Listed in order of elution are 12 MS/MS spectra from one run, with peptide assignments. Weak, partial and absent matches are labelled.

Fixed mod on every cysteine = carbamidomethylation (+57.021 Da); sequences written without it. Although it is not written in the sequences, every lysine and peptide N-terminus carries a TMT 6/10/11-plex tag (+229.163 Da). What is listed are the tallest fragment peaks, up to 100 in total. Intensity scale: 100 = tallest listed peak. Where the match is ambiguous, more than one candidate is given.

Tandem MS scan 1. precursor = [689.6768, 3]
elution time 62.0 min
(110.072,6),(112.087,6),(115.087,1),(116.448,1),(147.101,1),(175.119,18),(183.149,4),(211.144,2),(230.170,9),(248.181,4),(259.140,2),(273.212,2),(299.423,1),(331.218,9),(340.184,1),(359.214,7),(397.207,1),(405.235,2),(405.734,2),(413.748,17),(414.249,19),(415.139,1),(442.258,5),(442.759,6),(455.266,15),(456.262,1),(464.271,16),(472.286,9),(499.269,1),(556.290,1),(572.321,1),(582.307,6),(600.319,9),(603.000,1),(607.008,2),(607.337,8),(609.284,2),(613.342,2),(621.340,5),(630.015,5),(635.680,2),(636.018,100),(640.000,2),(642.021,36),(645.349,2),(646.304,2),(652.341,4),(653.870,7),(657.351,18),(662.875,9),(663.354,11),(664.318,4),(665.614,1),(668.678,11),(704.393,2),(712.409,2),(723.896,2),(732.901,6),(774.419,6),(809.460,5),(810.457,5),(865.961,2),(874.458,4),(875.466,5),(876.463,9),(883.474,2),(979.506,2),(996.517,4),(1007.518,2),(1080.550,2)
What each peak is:
m/z 175.119: y1+
m/z 413.748: y7++
m/z 455.266: y4-NH3+
m/z 331.218: a1+
m/z 472.286: y4+
m/z 600.319: b4-CH4SO+
m/z 230.170: tag ion
m/z 359.214: b1+
m/z 112.087: immonium R-NH3
m/z 810.457: b6-CH4SO+
m/z 809.460: y7-NH3+
m/z 996.517: b8-CH4SO+
m/z 664.318: b4+
m/z 874.458: b6+
m/z 405.235: y7-NH3++
m/z 646.304: b4-H2O+
m/z 259.140: y2-NH3+
m/z 712.409: y6-NH3+
m/z 397.207: int PLAD
m/z 499.269: b3-CH4SO+
What it could be: {"EM(ox)GTPLADT(ph)PTRPVTR": "90%"}
Bonds covered: 6 of 15 | Neutral mass: 2066.009 Da | Order not shown by the fragments: M2-T4, P5-L6, A7-T9, P10-R12, P13-T15

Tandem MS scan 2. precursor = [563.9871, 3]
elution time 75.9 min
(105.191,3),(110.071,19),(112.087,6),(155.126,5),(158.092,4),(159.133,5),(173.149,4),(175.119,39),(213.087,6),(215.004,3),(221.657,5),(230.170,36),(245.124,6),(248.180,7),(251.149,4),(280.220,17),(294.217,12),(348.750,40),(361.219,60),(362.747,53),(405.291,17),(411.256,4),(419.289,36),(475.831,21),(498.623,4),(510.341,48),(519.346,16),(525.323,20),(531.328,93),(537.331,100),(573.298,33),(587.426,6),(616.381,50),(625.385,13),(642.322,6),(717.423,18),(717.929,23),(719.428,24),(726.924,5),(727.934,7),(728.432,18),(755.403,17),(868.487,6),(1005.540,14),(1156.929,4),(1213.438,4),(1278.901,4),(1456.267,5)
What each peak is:
m/z 531.328: parent-H3PO4+++
m/z 361.219: y3+
m/z 362.747: b2++
m/z 616.381: b7-H3PO4++
m/z 510.341: b5-H3PO4++
m/z 175.119: y1+
m/z 230.170: tag ion
m/z 419.289: b3++
m/z 573.298: y5+
m/z 475.831: b4++
m/z 110.071: immonium H
m/z 755.403: y7-H3PO4+
m/z 1005.540: y9-H3PO4+
m/z 294.217: b1++
m/z 642.322: y6-H3PO4+
m/z 587.426: b1+
m/z 112.087: immonium R-NH3
m/z 245.124: y2-NH3+
m/z 868.487: y8-H3PO4+
m/z 213.087: int PD
m/z 158.092: y1-NH3+
m/z 251.149: int HL
What it could be: {"KHLLS(ph)PDVSR": "99%"}
Bonds covered: 7 of 9 | Neutral mass: 1688.939 Da | Order not shown by the fragments: P6-D7, V8-S9

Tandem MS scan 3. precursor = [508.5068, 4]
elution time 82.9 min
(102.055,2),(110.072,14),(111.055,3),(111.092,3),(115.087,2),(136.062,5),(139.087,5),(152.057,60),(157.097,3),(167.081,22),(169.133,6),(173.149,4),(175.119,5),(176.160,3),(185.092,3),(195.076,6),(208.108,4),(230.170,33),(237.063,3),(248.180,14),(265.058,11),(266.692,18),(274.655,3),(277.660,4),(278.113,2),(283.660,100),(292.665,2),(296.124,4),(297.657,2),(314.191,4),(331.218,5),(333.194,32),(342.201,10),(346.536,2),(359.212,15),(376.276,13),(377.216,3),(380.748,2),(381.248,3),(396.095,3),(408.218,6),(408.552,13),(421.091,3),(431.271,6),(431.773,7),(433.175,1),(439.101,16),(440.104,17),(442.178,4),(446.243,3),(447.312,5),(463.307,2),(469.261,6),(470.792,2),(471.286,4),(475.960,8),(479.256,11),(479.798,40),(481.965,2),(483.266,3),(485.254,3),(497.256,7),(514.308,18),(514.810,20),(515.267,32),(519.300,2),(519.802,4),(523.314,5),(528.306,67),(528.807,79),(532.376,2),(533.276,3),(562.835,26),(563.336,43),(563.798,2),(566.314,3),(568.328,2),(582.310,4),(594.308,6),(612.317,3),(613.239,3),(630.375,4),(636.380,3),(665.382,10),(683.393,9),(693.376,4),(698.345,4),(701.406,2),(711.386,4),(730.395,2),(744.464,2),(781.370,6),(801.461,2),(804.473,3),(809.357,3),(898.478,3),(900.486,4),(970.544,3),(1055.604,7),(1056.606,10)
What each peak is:
m/z 479.798: y6++
m/z 230.170: tag ion
m/z 515.267: b3-H3PO4+
m/z 562.835: y8-H3PO4++
m/z 514.810: y7-H3PO4++ M+1
m/z 514.308: y7-H3PO4++
m/z 266.692: y2++
m/z 359.212: b1+
m/z 376.276: y1+
m/z 408.218: y8+++
m/z 781.370: a5+
m/z 431.271: y5++
m/z 331.218: a1+
m/z 711.386: b5-H3PO4+
m/z 630.375: y3-NH3+
m/z 471.286: y6-NH3++
m/z 612.317: b4-H3PO4+
m/z 613.239: b3+
m/z 446.243: b2+
m/z 809.357: b5+
m/z 470.792: y6-H2O++
m/z 102.055: immonium E
m/z 532.376: y2+
m/z 380.748: y4++
What it could be: {"ESS(ph)PVPS(ph)PTLDRK": "98%"}
Bonds covered: 9 of 12 | Neutral mass: 2029.998 Da | Order not shown by the fragments: P4-V5, P6-S7, L10-D11

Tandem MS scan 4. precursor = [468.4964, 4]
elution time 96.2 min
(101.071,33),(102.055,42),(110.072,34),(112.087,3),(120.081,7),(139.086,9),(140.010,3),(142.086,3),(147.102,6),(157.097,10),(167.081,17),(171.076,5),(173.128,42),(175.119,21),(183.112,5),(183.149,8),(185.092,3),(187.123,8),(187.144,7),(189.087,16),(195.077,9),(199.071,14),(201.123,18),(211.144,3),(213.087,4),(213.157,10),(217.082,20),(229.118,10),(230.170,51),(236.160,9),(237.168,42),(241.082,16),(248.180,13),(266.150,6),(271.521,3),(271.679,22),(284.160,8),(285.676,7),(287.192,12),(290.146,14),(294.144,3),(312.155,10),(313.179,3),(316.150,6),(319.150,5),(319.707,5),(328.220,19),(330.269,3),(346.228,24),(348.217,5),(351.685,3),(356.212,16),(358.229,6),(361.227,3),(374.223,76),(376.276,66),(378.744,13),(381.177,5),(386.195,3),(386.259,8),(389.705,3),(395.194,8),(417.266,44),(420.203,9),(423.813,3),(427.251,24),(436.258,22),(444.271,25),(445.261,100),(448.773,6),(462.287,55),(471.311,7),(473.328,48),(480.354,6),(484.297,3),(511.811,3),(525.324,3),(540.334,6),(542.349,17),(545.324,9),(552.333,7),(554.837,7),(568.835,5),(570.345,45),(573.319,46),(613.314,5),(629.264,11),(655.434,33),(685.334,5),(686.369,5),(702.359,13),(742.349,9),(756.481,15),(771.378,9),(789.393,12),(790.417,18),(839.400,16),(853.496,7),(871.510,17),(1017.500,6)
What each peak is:
m/z 445.261: b3+
m/z 374.223: b2+
m/z 376.276: y1+
m/z 230.170: tag ion
m/z 473.328: y2+
m/z 573.319: b4+
m/z 417.266: a3+
m/z 237.168: y2++
m/z 173.128: int SL-CO
m/z 102.055: immonium E
m/z 655.434: y4-H3PO4+
m/z 101.071: immonium Q
m/z 427.251: b3-H2O+
m/z 346.228: a2+
m/z 436.258: y6-H3PO4++
m/z 271.679: y3-H3PO4++
m/z 217.082: int ES
m/z 328.220: y4-H3PO4++
m/z 201.123: int SL
m/z 871.510: y6-H3PO4+
m/z 542.349: y3-H3PO4+
m/z 356.212: b2-H2O+
m/z 189.087: int ES-CO
m/z 756.481: y5-H3PO4+
m/z 199.071: int ES-H2O
m/z 378.744: y5-H3PO4++
m/z 702.359: b5+
m/z 287.192: b1+
m/z 789.393: b6+
m/z 312.155: y3-NH3++
m/z 229.118: int LD
m/z 771.378: b6-H2O+
m/z 545.324: a4+
m/z 1017.500: b8+
m/z 316.150: int SLD
m/z 183.112: int SL-H2O
m/z 685.334: b5-NH3+
What it could be: {"GSAQESLDTIS(ph)PK": "99%"}
Bonds covered: 9 of 12 | Neutral mass: 1869.956 Da | Order not shown by the fragments: L7-D8, T9-S11

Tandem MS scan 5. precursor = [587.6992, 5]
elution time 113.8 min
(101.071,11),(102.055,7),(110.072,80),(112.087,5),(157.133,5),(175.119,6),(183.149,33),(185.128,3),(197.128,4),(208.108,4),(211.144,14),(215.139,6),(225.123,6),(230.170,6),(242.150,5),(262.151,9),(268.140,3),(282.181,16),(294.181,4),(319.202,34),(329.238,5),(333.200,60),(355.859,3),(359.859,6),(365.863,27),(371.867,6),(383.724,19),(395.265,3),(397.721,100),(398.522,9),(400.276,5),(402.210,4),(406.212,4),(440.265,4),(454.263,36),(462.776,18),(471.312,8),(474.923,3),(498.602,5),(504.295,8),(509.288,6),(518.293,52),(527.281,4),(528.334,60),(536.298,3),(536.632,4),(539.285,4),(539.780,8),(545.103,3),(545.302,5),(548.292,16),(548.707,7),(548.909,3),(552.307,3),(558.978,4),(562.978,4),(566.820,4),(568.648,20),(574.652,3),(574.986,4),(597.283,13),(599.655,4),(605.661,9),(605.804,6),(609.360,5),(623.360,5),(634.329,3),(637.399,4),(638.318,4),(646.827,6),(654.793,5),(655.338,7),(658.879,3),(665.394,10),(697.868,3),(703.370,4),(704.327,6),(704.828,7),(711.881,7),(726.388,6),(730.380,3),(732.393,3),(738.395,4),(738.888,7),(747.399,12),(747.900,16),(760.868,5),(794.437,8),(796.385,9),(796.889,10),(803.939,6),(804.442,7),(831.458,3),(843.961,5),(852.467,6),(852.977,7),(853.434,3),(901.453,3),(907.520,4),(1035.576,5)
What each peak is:
m/z 397.721: b6++
m/z 110.072: immonium H
m/z 528.334: b4+
m/z 333.200: b5++
m/z 518.293: b8++
m/z 454.263: b7++
m/z 183.149: int PL-CO
m/z 282.181: int PLA
m/z 211.144: int PL
m/z 597.283: y10-H3PO4++
m/z 101.071: immonium Q
m/z 796.889: y14-H3PO4++ M+1
m/z 665.394: b5+
m/z 262.151: y2+
m/z 796.385: y14-H3PO4++
m/z 794.437: b6+
m/z 471.312: b3+
m/z 102.055: immonium E
m/z 704.828: y12-H3PO4++ M+1
m/z 704.327: y12-H3PO4++
m/z 175.119: y1+
m/z 230.170: tag ion
m/z 509.288: b8-H2O++
m/z 400.276: b2+
m/z 1035.576: b8+
m/z 609.360: int PLAIVD
m/z 242.150: int LQ
m/z 623.360: b10++
m/z 157.133: int LA-CO
m/z 760.868: y13-H3PO4++
m/z 329.238: b1+
m/z 654.793: y11-H3PO4++
m/z 112.087: immonium R-NH3
m/z 907.520: b7+
m/z 566.820: b9++
m/z 402.210: y4-H3PO4+
m/z 637.399: a5+
m/z 185.128: int LA
m/z 658.879: b11++
m/z 395.265: int PLAI
m/z 901.453: y16-H3PO4++
What it could be: {"VAAGHELQPLAIVDQRPSS(ph)RAS(ph)SR": "40%", "VAAGHELQPLAIVDQRPS(ph)SRAS(ph)SR": "30%", "VAAGHELQPLAIVDQRPS(ph)S(ph)RASSR": "10%", "VAAGHELQPLAIVDQRPSS(ph)RASS(ph)R": "5%"}
Neutral mass: 2933.460 Da

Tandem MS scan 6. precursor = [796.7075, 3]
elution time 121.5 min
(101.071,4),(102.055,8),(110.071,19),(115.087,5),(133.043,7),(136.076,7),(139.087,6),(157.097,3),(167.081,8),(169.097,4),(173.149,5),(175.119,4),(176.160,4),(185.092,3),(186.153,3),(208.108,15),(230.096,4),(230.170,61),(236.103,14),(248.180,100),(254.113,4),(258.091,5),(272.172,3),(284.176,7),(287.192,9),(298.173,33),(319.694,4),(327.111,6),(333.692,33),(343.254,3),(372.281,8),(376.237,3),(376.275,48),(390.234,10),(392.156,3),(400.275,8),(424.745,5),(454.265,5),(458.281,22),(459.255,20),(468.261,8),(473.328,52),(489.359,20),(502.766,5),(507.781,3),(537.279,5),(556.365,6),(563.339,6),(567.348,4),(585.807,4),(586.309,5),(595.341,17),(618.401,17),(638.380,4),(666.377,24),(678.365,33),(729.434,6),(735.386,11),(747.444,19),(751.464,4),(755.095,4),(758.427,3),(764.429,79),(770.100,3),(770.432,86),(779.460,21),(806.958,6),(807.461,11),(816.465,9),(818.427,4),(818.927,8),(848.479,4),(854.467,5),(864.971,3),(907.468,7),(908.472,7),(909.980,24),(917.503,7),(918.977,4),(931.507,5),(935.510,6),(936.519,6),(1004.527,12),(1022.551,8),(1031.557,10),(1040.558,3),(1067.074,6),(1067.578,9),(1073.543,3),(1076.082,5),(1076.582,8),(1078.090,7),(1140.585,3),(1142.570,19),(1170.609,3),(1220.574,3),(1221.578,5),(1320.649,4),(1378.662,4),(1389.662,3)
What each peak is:
m/z 230.170: tag ion
m/z 376.275: y1+
m/z 333.692: b4++
m/z 298.173: b3++
m/z 666.377: b4+
m/z 458.281: b2+
m/z 779.460: b5+
m/z 489.359: y2+
m/z 747.444: y4+
m/z 110.071: immonium H
m/z 595.341: b3+
m/z 618.401: y3+
m/z 1004.527: y6+
m/z 390.234: b5++
m/z 468.261: b7-H3PO4++
m/z 102.055: immonium E
m/z 133.043: immonium C(cam)
m/z 908.472: y5+ M+1
m/z 907.468: y5+
m/z 936.519: b7-H3PO4+ M+1
m/z 935.510: b7-H3PO4+
m/z 729.434: y4-H2O+
m/z 537.279: y7-H3PO4++
m/z 424.745: b6-H3PO4++
m/z 502.766: y6++
m/z 567.348: a3+
m/z 751.464: a5+
m/z 848.479: b6-H3PO4+
m/z 638.380: a4+
m/z 343.254: b1+
m/z 1073.543: y7-H3PO4+
What it could be: {"LDHALS(ph)SPSS(ph)PCEEIK": "65%", "LDHALSS(ph)PSS(ph)PCEEIK": "30%"}
Neutral mass: 2387.101 Da

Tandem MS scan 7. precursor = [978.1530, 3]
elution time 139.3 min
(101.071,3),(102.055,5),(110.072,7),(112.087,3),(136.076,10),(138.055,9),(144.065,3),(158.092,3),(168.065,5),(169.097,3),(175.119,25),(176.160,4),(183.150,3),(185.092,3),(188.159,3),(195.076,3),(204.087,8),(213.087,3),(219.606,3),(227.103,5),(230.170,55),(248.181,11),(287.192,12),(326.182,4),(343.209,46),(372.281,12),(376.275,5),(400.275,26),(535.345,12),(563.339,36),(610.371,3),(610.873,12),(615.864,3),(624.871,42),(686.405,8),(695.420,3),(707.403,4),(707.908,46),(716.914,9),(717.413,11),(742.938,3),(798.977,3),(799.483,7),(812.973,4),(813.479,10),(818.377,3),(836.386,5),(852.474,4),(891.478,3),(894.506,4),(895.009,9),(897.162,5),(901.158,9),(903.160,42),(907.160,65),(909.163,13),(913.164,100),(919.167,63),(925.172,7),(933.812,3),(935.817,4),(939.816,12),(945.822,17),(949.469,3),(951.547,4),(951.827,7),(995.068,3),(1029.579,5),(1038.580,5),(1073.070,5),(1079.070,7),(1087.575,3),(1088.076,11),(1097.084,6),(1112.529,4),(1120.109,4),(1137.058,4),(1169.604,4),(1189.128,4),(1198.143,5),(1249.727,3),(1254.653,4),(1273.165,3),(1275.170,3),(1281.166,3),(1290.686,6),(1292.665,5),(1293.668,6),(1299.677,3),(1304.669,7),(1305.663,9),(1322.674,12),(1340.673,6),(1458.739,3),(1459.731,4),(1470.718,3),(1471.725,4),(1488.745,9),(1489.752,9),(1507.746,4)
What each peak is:
m/z 230.170: tag ion
m/z 707.908: b10-H3PO4++
m/z 343.209: y3+
m/z 624.871: b8++
m/z 563.339: b3+
m/z 400.275: b2+
m/z 175.119: y1+
m/z 1322.674: y12-H3PO4+
m/z 372.281: a2+
m/z 287.192: b1+
m/z 535.345: a3+
m/z 717.413: b5+
m/z 136.076: immonium Y
m/z 895.009: b13-H3PO4++ M+1
m/z 686.405: int PGSSK
m/z 836.386: y8-H3PO4+
m/z 1112.529: y10-H3PO4+
m/z 326.182: y3-NH3+
m/z 812.973: b12-H3PO4++
m/z 894.506: b13-H3PO4++
m/z 112.087: immonium R-NH3
m/z 615.864: b8-H2O++
m/z 949.469: y9-H3PO4+
m/z 891.478: b7+
m/z 158.092: y1-NH3+
What it could be: {"GLYPGSSKPS(ph)PIYISSYSS(ph)PAR": "50%", "GLYPGSSKPS(ph)PIYISS(ph)YSSPAR": "20%", "GLYPGSSKPS(ph)PIYIS(ph)SYSSPAR": "20%", "GLYPGSSKPS(ph)PIYISSYS(ph)SPAR": "10%"}
Neutral mass: 2931.437 Da

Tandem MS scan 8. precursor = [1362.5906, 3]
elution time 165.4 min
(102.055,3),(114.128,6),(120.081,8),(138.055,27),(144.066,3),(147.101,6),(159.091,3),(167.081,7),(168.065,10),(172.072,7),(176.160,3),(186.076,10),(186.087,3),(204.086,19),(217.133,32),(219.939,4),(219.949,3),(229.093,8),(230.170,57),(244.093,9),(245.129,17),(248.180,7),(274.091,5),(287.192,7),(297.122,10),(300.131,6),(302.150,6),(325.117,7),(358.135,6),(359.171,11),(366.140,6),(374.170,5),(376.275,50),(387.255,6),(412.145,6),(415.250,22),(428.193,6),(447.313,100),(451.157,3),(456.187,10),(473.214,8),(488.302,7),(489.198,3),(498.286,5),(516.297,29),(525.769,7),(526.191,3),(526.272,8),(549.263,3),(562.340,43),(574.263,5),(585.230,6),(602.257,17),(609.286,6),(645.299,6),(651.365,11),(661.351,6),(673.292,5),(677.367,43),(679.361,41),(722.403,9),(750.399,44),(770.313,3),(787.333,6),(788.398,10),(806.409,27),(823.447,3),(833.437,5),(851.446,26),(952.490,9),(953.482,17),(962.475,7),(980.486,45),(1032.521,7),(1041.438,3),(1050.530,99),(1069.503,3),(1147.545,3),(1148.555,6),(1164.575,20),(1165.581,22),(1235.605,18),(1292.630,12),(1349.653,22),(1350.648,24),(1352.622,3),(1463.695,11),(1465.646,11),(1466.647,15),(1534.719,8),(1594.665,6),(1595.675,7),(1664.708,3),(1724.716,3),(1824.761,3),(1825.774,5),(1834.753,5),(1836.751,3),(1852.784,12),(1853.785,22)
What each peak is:
m/z 447.313: y2+
m/z 1050.530: y7+
m/z 230.170: tag ion
m/z 376.275: y1+
m/z 980.486: b7+
m/z 750.399: b5+
m/z 677.367: y4+
m/z 562.340: y3+
m/z 679.361: b4+
m/z 217.133: int PF-CO
m/z 516.297: b3+
m/z 806.409: y5+
m/z 851.446: b6+
m/z 1350.648: y11+ M+1
m/z 415.250: b2+
m/z 1853.785: b15-H3PO4+ M+1
m/z 1165.581: y8+ M+1
m/z 1349.653: y11+
m/z 1164.575: y8+
m/z 1235.605: y9+
m/z 953.482: y6+
m/z 245.129: int PF
m/z 602.257: int PFGGNE
m/z 1466.647: b11-H3PO4+ M+1
m/z 1852.784: b15-H3PO4+
m/z 1292.630: y10+
m/z 651.365: a4+
m/z 1465.646: b11-H3PO4+
m/z 1463.695: y12+
m/z 359.171: int NPF
m/z 788.398: y5-H2O+
m/z 952.490: a7+
m/z 722.403: a5+
m/z 244.093: int NE
m/z 473.214: int PFGGN
m/z 526.272: y7++ M+1
m/z 120.081: immonium F
m/z 229.093: int GGN
m/z 962.475: b7-H2O+
m/z 1032.521: y7-H2O+
m/z 287.192: b1+
m/z 488.302: a3+
m/z 525.769: y7++
m/z 172.072: int GN
m/z 302.150: int PFG
m/z 387.255: a2+
m/z 661.351: b4-H2O+
m/z 300.131: int ANGG
m/z 1148.555: b8-H2O+
m/z 358.135: int GGNE
m/z 374.170: int PFE
m/z 498.286: b3-H2O+
m/z 833.437: b6-H2O+
m/z 1147.545: y8-NH3+
m/z 159.091: immonium W
m/z 489.198: int PFED
m/z 186.087: int AN
m/z 823.447: a6+
m/z 102.055: immonium E
What it could be: {"GQTYATEWS(ph)DDESGNPFGGNEANGGANPFEDDAK": "95%"}
Bonds covered: 19 of 33 | Neutral mass: 4084.750 Da | Order not shown by the fragments: W8-A22

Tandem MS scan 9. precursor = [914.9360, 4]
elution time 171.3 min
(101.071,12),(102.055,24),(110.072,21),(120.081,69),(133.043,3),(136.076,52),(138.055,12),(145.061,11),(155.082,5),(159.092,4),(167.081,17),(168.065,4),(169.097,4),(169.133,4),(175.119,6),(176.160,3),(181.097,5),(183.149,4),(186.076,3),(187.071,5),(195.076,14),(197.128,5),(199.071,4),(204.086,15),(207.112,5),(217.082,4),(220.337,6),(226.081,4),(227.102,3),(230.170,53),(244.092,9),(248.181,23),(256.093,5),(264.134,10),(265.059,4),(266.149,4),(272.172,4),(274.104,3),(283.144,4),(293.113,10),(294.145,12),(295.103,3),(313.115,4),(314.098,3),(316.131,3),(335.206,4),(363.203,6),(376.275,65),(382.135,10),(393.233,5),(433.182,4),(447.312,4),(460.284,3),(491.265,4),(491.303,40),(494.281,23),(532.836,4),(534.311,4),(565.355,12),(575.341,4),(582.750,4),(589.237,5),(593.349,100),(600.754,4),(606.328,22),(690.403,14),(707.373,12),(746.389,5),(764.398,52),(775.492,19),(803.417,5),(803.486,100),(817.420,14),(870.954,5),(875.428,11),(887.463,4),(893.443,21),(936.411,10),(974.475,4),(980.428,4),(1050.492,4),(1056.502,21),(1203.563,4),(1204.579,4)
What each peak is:
m/z 593.349: b3+
m/z 803.486: b5+
m/z 120.081: immonium F
m/z 376.275: y1+
m/z 230.170: tag ion
m/z 764.398: y5+
m/z 136.076: immonium Y
m/z 491.303: y2+
m/z 102.055: immonium E
m/z 494.281: b2+
m/z 606.328: y3+
m/z 1056.502: y7+
m/z 893.443: y6+
m/z 775.492: a5+
m/z 690.403: b4+
m/z 101.071: immonium Q
m/z 707.373: y4+
m/z 565.355: a3+
m/z 145.061: int SG
m/z 875.428: y6-H2O+
m/z 293.113: int YE
m/z 244.092: int QD
m/z 393.233: b1+
m/z 746.389: y5-H2O+
m/z 589.237: int PS(ph)PVQ
m/z 197.128: int VP
m/z 256.093: int SGE-H2O
m/z 187.071: int GE
m/z 575.341: b3-H2O+
m/z 199.071: int SE-H2O
m/z 169.133: int VP-CO
m/z 1203.563: y8+
m/z 217.082: int SE
m/z 265.059: int PS(ph)
m/z 274.104: int SGE
What it could be: {"YTVPLPS(ph)PVQDSENLSGESGSFYEGTDDK": "85%"}
Bonds covered: 13 of 28 | Neutral mass: 3655.715 Da | Order not shown by the fragments: P6-S21

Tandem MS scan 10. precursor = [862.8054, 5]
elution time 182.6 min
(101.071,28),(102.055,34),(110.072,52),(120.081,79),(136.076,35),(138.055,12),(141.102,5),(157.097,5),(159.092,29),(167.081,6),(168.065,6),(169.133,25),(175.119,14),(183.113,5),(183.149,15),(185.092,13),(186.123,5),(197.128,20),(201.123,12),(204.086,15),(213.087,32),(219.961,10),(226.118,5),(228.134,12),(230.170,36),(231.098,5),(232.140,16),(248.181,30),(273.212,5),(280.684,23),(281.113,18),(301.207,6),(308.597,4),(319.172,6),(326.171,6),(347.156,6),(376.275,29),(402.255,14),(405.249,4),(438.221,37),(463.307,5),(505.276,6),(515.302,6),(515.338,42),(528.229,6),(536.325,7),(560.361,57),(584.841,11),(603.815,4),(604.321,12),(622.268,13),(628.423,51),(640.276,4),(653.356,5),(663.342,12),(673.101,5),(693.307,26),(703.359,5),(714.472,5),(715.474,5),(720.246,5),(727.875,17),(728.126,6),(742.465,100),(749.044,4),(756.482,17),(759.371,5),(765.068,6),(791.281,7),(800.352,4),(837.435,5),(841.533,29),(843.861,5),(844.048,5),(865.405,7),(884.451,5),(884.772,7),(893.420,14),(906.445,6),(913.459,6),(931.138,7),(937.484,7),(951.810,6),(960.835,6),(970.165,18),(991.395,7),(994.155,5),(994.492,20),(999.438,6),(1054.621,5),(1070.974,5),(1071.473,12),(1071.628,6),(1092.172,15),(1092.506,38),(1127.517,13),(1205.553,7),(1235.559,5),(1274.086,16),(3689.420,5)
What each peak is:
m/z 742.465: b5+
m/z 110.072: immonium H
m/z 628.423: b4+
m/z 515.338: b3+
m/z 438.221: y4-H3PO4+
m/z 230.170: tag ion
m/z 102.055: immonium E
m/z 841.533: b6+
m/z 101.071: immonium Q
m/z 232.140: y2+
m/z 402.255: b2+
m/z 175.119: y1+
m/z 991.395: y9-H3PO4+
m/z 791.281: y7-H3PO4+
m/z 326.171: int PDL
m/z 528.229: int PDLSD
m/z 301.207: b1+
m/z 994.155: b26+++
m/z 720.246: y6-H3PO4+
m/z 273.212: a1+
m/z 714.472: a5+
What it could be: {"ATLLNVPDLSDSIHSANASERDDISEIQSLAS(ph)DHS(ph)GR": "55%", "ATLLNVPDLSDSIHSANASERDDISEIQS(ph)LASDHS(ph)GR": "15%"}
Neutral mass: 4308.991 Da

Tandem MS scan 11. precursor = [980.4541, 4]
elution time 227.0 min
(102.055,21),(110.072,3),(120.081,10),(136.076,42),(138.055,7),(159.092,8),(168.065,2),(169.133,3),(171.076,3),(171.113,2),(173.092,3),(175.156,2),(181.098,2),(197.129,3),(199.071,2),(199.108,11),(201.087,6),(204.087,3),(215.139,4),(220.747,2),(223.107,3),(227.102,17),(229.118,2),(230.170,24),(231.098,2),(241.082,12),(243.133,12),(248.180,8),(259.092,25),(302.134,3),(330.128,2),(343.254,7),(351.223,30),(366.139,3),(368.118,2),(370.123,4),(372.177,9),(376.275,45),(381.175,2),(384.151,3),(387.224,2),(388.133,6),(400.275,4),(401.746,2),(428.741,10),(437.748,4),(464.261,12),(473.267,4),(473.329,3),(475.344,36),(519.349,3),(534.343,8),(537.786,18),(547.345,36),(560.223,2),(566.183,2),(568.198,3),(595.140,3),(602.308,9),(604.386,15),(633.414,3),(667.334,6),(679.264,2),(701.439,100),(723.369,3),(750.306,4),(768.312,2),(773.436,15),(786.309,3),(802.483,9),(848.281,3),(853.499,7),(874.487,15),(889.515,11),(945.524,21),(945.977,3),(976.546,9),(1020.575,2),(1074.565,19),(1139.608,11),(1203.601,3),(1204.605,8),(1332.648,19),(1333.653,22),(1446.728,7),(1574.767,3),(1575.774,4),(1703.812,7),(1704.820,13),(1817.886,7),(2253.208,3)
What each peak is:
m/z 701.439: y4+
m/z 376.275: y1+
m/z 136.076: immonium Y
m/z 547.345: b3+
m/z 475.344: y2+
m/z 351.223: y4++
m/z 259.092: int EE
m/z 230.170: tag ion
m/z 1333.653: b10+ M+1
m/z 102.055: immonium E
m/z 945.524: b7+
m/z 1332.648: b10+
m/z 1074.565: b8+
m/z 227.102: int PE
m/z 874.487: b6+
m/z 773.436: b5+
m/z 604.386: y3+
m/z 1704.820: b13+ M+1
m/z 241.082: int EE-H2O
m/z 243.133: int EL
m/z 199.108: int TP
m/z 1139.608: y8+
m/z 889.515: y6+
m/z 120.081: immonium F
m/z 372.177: int EEL
m/z 802.483: y5+
m/z 976.546: y7+
m/z 343.254: b1+
m/z 1703.812: b13+
m/z 201.087: int AE
m/z 388.133: int EEE
m/z 1575.774: b12+ M+1
m/z 400.275: b2+
m/z 370.123: int EEE-H2O
m/z 215.139: int EL-CO
m/z 302.134: int ETA
m/z 1574.767: b12+
m/z 1203.601: b9+
m/z 173.092: int TA
m/z 519.349: a3+
m/z 231.098: int ET
m/z 181.098: int TP-H2O
m/z 229.118: int EV
m/z 171.113: int TP-CO
m/z 330.128: int AEE
m/z 401.746: y5++
What it could be: {"IGFPETAEEELEEIASENS(ph)DS(ph)IYSSTPEVK": "35%", "IGFPETAEEELEEIAS(ph)ENS(ph)DSIYSSTPEVK": "35%", "IGFPETAEEELEEIAS(ph)ENSDS(ph)IYSSTPEVK": "30%"}
Neutral mass: 3917.787 Da

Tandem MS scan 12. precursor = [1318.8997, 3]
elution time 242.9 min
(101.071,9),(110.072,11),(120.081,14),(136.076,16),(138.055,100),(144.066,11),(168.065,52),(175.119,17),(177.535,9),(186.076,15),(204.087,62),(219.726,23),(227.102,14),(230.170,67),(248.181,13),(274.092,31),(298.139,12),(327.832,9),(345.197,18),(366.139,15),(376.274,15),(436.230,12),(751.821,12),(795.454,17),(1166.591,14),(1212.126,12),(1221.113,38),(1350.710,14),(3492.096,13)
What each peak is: nothing assigned
What it could be: unknown
Neutral mass: 3953.677 Da

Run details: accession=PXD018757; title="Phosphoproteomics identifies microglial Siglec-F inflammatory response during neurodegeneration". This sample is of Mus musculus origin. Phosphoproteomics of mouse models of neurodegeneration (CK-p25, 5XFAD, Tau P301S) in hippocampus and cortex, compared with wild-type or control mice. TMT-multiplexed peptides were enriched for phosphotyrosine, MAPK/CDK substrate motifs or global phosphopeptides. Sample conditions: method: TMT labelled, phosphopeptide enrichment, LC-MS/MS. Proteins were digested with trypsin. The experiment used HCD for fragmentation.